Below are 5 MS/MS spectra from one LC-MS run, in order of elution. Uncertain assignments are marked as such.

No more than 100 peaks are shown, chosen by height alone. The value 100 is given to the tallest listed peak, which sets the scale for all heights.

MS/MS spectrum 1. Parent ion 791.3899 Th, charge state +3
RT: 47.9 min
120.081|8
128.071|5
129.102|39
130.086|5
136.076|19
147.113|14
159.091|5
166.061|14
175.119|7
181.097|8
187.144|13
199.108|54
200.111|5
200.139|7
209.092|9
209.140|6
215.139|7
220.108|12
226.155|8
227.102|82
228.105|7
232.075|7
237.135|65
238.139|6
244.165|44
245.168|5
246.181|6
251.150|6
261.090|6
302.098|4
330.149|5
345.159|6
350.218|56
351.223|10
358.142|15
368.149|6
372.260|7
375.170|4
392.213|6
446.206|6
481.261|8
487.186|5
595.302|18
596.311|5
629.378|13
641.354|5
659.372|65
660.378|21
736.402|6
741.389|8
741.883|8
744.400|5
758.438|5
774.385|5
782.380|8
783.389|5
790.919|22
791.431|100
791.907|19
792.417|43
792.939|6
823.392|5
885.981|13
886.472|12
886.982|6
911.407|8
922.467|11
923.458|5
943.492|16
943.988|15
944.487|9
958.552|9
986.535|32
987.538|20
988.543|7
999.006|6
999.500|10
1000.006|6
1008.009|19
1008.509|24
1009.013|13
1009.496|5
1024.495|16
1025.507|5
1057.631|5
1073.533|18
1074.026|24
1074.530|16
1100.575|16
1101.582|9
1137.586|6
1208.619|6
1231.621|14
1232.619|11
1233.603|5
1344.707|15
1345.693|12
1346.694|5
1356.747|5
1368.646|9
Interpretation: [Delta:H(2)C(2)]-EAMEDGEIDGNKVTLDWAKPK
Probability: 0.85
Not ruled out: another sequence or form [0.15]
Calculated mass: 2371.1366 Da; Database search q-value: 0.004; Species: Homo sapiens; Precursor neutral mass: 2371.148 Da
Peak annotations:
ion	m/z
y1	147.113
y2	244.165
y3	372.260
y5	629.378
y6	744.400
y12	1356.747
y13²⁺	736.402
y16²⁺	885.981
y17²⁺	943.492
y18²⁺	1008.009
y19²⁺	1073.533
b2	227.102
b3	358.142
b4	487.186
y1-H2O	129.102
y1-NH3	130.086
y2-H2O	226.155
y18-H2O²⁺	999.006
y18-NH3²⁺	999.500
b2-H2O	209.092
a1	128.071
a2	199.108
a3	330.149
internal EDG	302.098
immonium W	159.091
a2 M+1	200.111
b2 M+1	228.105
y2 M+1	245.168
y17²⁺ M+1	943.988
y17²⁺ M+2	944.487
y18-NH3²⁺ M+1	1000.006
y18²⁺ M+1	1008.509
y18²⁺ M+2	1009.013
y19²⁺ M+1	1074.026
y19²⁺ M+2	1074.530

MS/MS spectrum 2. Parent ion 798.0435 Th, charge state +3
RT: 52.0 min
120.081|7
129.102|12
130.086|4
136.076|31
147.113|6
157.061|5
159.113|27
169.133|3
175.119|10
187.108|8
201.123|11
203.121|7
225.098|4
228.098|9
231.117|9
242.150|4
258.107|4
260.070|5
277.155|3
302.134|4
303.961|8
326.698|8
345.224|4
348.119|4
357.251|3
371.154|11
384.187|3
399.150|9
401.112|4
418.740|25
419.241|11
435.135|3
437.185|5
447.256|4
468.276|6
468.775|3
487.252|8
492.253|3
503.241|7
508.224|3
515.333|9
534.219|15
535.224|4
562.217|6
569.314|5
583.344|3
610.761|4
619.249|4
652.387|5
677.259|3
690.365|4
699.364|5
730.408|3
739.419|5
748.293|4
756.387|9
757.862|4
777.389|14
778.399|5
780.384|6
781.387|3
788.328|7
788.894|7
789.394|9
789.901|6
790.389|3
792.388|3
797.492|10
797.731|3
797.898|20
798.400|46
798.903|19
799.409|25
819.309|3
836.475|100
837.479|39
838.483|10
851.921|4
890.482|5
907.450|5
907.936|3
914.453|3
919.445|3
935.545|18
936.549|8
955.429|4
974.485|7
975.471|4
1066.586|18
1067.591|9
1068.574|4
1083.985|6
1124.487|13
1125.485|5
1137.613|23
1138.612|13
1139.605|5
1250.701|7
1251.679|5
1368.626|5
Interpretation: SVDD[Dehydrated]YQEC[Carbamidomethyl]YLAMVPSHAVVAR
Probability: 0.70
Not ruled out: SVD[Dehydrated]DYQEC[Carbamidomethyl]YLAMVPSHAVVAR [0.15]; another sequence or form [0.15]
The doubt is over which residue is modified.
Species: Bos taurus; Precursor neutral mass: 2391.109 Da
Peak annotations for the first candidate:
ion	m/z
y1	175.119
y3	345.224
y5	515.333
y6	652.387
y6²⁺	326.698
y7	739.419
y8	836.475
y8²⁺	418.740
y9	935.545
y9²⁺	468.276
y10	1066.586
y11	1137.613
y11²⁺	569.314
y12	1250.701
y15²⁺	851.921
b2	187.108
b3	302.134
b4	399.150
b5	562.217
b7	819.309
y16-NH3²⁺	907.450
a2	159.113
a4	371.154
a5	534.219
internal MV-CO	203.121
internal SH	225.098
internal MV	231.117
internal QE	258.107
internal YL	277.155
internal C[Carbamidomethyl]YL	437.185
internal PSHAV	492.253
internal C[Carbamidomethyl]YLA	508.224
immonium Y	136.076
y8²⁺ M+1	419.241
y9²⁺ M+1	468.775
a5 M+1	535.224
y8 M+1	837.479
y8 M+2	838.483
y9 M+1	936.549
y10 M+1	1067.591
y11 M+1	1138.612

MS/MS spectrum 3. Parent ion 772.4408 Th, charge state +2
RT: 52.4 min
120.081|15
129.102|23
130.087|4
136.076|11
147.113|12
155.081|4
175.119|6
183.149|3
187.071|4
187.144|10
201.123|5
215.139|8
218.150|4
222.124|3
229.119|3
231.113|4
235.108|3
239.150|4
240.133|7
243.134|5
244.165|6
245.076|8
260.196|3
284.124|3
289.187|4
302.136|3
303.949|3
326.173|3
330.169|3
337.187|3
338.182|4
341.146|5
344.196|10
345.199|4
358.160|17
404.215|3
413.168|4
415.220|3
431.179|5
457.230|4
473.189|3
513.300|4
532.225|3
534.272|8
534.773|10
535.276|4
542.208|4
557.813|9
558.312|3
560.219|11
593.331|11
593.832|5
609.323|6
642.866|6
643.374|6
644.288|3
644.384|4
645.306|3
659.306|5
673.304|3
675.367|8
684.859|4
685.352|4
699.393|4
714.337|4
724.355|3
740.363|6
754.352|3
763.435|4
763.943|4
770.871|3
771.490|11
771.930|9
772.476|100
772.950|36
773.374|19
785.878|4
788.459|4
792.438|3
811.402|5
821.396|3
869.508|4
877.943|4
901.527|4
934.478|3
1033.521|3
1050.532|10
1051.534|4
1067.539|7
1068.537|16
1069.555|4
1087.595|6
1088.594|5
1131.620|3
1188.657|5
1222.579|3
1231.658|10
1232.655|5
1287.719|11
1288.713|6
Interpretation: KQSLGELIGTLN[Deamidated]AAK
Probability: 0.98
Calculated mass: 1542.8617 Da; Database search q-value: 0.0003; Species: Homo sapiens; Precursor neutral mass: 1542.867 Da
Peak annotations:
ion	m/z
y1	147.113
y2	218.150
y3	289.187
y4	404.215
y7	675.367
y7²⁺	338.182
y8	788.459
y9	901.527
y11	1087.595
y13	1287.719
b3	344.196
b8	869.508
b14²⁺	699.393
y1-H2O	129.102
y1-NH3	130.087
y2-NH3	201.123
b2-H2O	239.150
b2-NH3	240.133
prec-H2O²⁺	763.435
internal TLN[Deamidated]	330.169
b3 M+1	345.199
prec-H2O²⁺ M+1	763.943
y11 M+1	1088.594
y13 M+1	1288.713

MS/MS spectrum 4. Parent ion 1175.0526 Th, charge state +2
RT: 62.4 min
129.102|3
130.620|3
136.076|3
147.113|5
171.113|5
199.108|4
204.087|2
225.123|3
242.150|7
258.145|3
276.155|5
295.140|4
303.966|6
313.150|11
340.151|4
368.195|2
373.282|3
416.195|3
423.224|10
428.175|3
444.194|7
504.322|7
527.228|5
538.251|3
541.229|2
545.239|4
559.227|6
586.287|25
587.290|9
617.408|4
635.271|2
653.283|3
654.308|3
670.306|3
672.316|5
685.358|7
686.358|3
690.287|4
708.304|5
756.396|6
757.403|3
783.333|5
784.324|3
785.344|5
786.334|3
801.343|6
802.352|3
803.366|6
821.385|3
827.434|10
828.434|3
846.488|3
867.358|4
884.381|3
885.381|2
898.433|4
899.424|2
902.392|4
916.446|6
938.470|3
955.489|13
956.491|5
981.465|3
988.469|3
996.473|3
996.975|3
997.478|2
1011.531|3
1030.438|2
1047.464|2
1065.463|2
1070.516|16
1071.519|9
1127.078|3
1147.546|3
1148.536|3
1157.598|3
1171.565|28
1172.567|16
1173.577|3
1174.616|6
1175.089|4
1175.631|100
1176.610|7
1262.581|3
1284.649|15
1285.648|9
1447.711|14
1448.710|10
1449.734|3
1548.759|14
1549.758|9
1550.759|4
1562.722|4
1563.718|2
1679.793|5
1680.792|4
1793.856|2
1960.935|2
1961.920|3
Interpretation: ELDPTNMTYITN[Deamidated]QAAVYFEK
Probability: 0.99
Calculated mass: 2348.0882 Da; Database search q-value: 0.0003; Species: Homo sapiens; Precursor neutral mass: 2348.091 Da
Peak annotations:
ion	m/z
y1	147.113
y2	276.155
y3	423.224
y4	586.287
y5	685.358
y6	756.396
y7	827.434
y8	955.489
y9	1070.516
y10	1171.565
y11	1284.649
y12	1447.711
y13	1548.759
y14	1679.793
y15	1793.856
y17²⁺	996.473
b6	670.306
b7	801.343
b8	902.392
b9	1065.463
y1-H2O	129.102
y2-H2O	258.145
y8-NH3	938.470
b2-H2O	225.123
b3-H2O	340.151
b5-H2O	538.251
b6-NH3	653.283
b7-H2O	783.333
b7-NH3	784.324
b8-H2O	884.381
internal AV	171.113
internal PT	199.108
internal AAV	242.150
internal PTN-H2O	295.140
internal PTN	313.150
internal DPTN	428.175
internal PTNM	444.194
internal PTNMT	545.239
internal PTNMTY	708.304
immonium Y	136.076
y4 M+1	587.290
y5 M+1	686.358
y6 M+1	757.403
b7 M+1	802.352
y7 M+1	828.434
b8-H2O M+1	885.381
y8 M+1	956.491
y17²⁺ M+1	996.975
y17²⁺ M+2	997.478
y9 M+1	1071.519
y10 M+1	1172.567
y10 M+2	1173.577
y11 M+1	1285.648
y12 M+1	1448.710
y13 M+1	1549.758
y13 M+2	1550.759
y14 M+1	1680.792

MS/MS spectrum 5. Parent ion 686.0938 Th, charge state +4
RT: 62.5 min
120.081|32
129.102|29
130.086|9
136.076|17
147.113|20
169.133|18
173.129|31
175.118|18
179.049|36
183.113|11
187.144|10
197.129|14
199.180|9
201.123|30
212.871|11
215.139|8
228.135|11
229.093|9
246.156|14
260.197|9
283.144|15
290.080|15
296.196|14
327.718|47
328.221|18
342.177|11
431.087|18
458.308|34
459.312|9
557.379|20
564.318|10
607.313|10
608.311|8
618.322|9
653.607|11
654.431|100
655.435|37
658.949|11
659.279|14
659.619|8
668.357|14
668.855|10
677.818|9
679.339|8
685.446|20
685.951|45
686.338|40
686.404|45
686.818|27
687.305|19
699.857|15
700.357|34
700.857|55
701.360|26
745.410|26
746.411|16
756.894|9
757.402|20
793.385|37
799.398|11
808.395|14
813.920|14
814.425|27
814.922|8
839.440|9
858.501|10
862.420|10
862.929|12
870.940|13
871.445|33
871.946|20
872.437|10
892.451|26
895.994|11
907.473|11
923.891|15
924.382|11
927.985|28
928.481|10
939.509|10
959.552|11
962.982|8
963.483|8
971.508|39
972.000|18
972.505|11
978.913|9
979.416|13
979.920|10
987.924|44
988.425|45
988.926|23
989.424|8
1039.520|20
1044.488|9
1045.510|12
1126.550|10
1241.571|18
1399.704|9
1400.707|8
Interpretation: KTFSHELSDFGLESTAGEIPVVAIR, carrying a calcium ion in place of two protons (+37.947 Da) at an undetermined site
Probability: 0.40
Not ruled out: another sequence or form [0.60]
Precursor neutral mass: 2740.346 Da
Peak annotations:
ion	m/z
y1	175.118
y4	458.308
y5	557.379
y6	654.431
y6²⁺	327.718
b9	1045.510
b18²⁺	987.924
b18³⁺	658.949
b18-H2O²⁺	978.913
b18-NH3²⁺	979.416
internal PVV	296.196
immonium F	120.081
y6²⁺ M+1	328.221
y4 M+1	459.312
y6 M+1	655.435
b18³⁺ M+1	659.279
b18³⁺ M+2	659.619
b18-NH3²⁺ M+1	979.920
b18²⁺ M+1	988.425
b18²⁺ M+2	988.926
b18²⁺ M+3	989.424

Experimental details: This sample is of Homo sapiens origin. Sample details: run type: blank. Proteolysis: trypsin. Fragmentation was carried out by HCD, with Q Exactive HF as the instrument.